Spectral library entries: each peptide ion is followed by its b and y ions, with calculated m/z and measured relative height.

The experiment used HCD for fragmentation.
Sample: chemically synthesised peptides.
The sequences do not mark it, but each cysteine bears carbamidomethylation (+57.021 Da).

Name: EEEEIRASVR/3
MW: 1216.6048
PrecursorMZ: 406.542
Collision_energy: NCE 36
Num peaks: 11
175.119 53 y1
259.092 11 b2
274.187 7 y2
294.682 32 y5(2+)
351.224 100 y6(2+)
361.219 23 y3
415.746 48 y7(2+)
432.257 50 y4
480.267 64 y8(2+)
544.788 12 y9(2+)
588.358 1 y5

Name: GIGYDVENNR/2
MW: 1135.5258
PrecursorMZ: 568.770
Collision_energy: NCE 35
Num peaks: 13
171.113 46 b2
175.119 26 y1
228.134 30 b3
289.162 10 y2
316.162 2 y5(2+)
403.205 27 y3
455.207 2 y7(2+)
506.225 2 b5
532.247 54 y4
631.316 65 y5
746.343 94 y6
909.406 19 y7
966.428 100 y8

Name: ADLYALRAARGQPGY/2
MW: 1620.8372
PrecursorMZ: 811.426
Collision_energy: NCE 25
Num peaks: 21
182.081 1 y1
239.103 1 y2
300.155 2 b3
336.155 13 y3
463.219 1 b4
488.260 1 y9(2+)
521.235 1 y5
534.256 1 b5
551.312 3 b10(2+)
579.823 1 b11(2+)
580.320 1 y11(2+)
643.852 7 b12(2+)
661.852 1 y12(2+)
677.337 1 y6
718.394 100 y13(2+)
720.889 2 b14(2+)
748.374 1 y7
775.907 1 y14(2+)
803.441 2 b7
819.411 1 y8
945.515 1 b9

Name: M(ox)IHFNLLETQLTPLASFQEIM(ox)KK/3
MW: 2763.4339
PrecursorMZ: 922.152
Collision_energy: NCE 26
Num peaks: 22
147.113 7 y1
507.758 12 b8(2+)
558.281 14 b9(2+)
622.311 22 b10(2+)
654.355 76 y11(2+)
678.853 31 b11(2+)
704.879 27 y12(2+)
729.376 49 b12(2+)
772.381 16 b6
792.428 10 y6
885.465 20 b7
1014.508 25 b8
1026.529 23 y8
1097.566 23 y9
1115.555 12 b9
1115.564 12 b19(2+)
1184.135 8 y20(2+)
1252.665 7 y21(2+)
1307.703 100 y11
1356.698 16 b11
1408.750 20 y12
1457.746 21 b12

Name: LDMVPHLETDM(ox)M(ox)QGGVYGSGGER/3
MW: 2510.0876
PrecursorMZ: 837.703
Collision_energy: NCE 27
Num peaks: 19
175.119 10 y1
229.118 17 b2
360.159 27 b3
418.204 10 y4
459.227 9 b4
505.237 17 y5
562.258 76 y6
725.321 100 y7
787.338 6 b13(2+)
824.390 10 y8
844.360 24 b15(2+)
881.411 40 y9
935.466 10 b8
938.433 79 y10
1026.941 50 y19(2+)
1066.491 20 y11
1076.475 16 y20(2+)
1199.509 15 y22(2+)
1298.576 8 b11

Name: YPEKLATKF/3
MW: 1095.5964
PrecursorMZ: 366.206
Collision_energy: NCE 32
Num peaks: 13
166.086 89 y1
261.123 11 b2
294.181 100 y2
354.226 12 y6(2+)
390.166 9 b3
395.229 50 y3
418.747 9 y7(2+)
466.266 74 y4
467.274 72 y8(2+)
518.261 5 b4
579.350 48 y5
707.445 64 y6
836.488 41 y7

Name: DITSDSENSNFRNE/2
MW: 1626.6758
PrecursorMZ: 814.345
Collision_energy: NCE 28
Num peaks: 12
229.118 100 b2
262.103 16 y2
330.166 43 b3
418.204 36 y3
565.273 29 y4
766.348 40 y6
880.391 47 y7
1009.433 30 y8
1096.465 55 y9
1211.492 54 y10
1298.524 76 y11
1399.572 41 y12

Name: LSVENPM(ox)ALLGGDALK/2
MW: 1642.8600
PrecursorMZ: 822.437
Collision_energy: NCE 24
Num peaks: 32
147.113 6 y1
201.123 7 b2
260.197 3 y2
300.192 4 b3
331.234 5 y3
429.234 13 b4
446.261 2 y4
503.282 5 y5
543.277 18 b5
551.302 33 y11(2+)
560.304 34 y6
608.324 17 y12(2+)
640.330 2 b6
672.845 4 y13(2+)
673.388 21 y7
722.379 15 y14(2+)
765.895 6 y15(2+)
786.472 12 y8
787.365 2 b7
857.509 10 y9
858.403 4 b8
971.487 5 b9
1004.544 5 y10
1084.571 6 b10
1101.597 100 y11
1141.592 1 b11
1215.640 34 y12
1313.641 2 b13
1344.683 19 y13
1384.678 2 b14
1443.751 2 y14
1497.762 2 b15

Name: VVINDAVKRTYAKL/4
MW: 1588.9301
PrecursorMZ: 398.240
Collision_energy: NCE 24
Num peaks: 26
132.102 4 y1
199.144 16 b2
260.197 3 y2
312.228 1 b3
326.875 1 y8(3+)
331.234 1 y3
350.554 3 y9(3+)
376.227 1 y6(2+)
388.896 1 y10(3+)
426.271 1 b4
426.910 10 y11(3+)
440.274 3 y7(2+)
464.605 100 y12(3+)
489.808 4 y8(2+)
494.297 1 y4
497.628 39 y13(3+)
498.303 10 b9(2+)
525.327 10 y9(2+)
541.298 1 b5
582.840 26 y10(2+)
595.345 1 y5
639.862 98 y11(2+)
696.404 11 y12(2+)
751.446 1 y6
879.541 1 y7
978.609 1 y8

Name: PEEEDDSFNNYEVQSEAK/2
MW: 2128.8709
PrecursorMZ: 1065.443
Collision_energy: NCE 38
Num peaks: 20
147.113 24 y1
218.150 45 y2
227.103 100 b2
347.193 13 y3
356.145 56 b3
434.225 47 y4
485.188 29 b4
562.283 33 y5
600.215 25 b5
661.352 33 y6
715.242 19 b6
790.394 14 y7
802.274 10 b7
952.395 4 y16(2+)
953.457 10 y8
1063.385 6 b9
1067.500 5 y9
1177.428 4 b10
1181.543 8 y10
1415.644 4 y12

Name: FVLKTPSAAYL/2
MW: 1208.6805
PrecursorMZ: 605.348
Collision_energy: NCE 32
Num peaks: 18
132.102 24 y1
247.144 47 b2
295.165 83 y2
360.228 7 b3
366.202 2 y3
422.750 7 b8(2+)
458.269 7 b9(2+)
488.323 6 b4
589.371 17 b5
621.324 15 y6
722.372 6 y7
773.456 5 b7
844.493 35 b8
850.467 12 y8
915.530 100 b9
963.551 37 y9
1062.619 3 y10
1078.593 12 b10

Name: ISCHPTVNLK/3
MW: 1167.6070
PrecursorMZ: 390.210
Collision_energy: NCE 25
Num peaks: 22
147.113 5 y1
201.123 3 b2
249.610 1 b4(2+)
260.197 2 y2
336.208 9 y6(2+)
348.660 1 b6(2+)
361.154 1 b3
374.240 3 y3
404.737 24 y7(2+)
455.216 1 b8(2+)
473.308 2 y4
484.753 12 y8(2+)
498.213 1 b4
511.758 1 b9(2+)
528.269 100 y9(2+)
574.356 4 y5
595.266 1 b5
671.409 42 y6
696.313 1 b6
795.382 1 b7
808.468 7 y7
909.425 3 b8

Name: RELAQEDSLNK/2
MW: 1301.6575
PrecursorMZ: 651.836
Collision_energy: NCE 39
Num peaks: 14
147.113 32 y1
261.156 54 y2
286.151 8 b2
299.669 6 b5(2+)
399.235 10 b3
461.272 12 y4
465.220 5 b8(2+)
470.272 23 b4
598.331 31 b5
727.373 18 b6
842.400 100 b7
929.432 62 b8
1042.516 27 b9
1156.559 15 b10

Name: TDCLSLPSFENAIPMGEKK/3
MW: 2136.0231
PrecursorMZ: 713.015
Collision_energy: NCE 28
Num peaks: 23
147.113 7 y1
217.082 15 b2
275.208 2 y2
345.186 7 y6(2+)
377.113 26 b3
461.272 3 y4
490.197 5 b4
494.268 2 y9(2+)
577.229 2 b5
592.312 3 y5
632.324 3 y11(2+)
675.840 2 y12(2+)
689.365 67 y6
724.366 100 y13(2+)
780.908 22 y14(2+)
802.449 11 y7
824.424 59 y15(2+)
873.486 5 y8
880.966 23 y16(2+)
960.982 18 y17(2+)
987.529 10 y9
1116.572 3 y10
1447.725 10 y13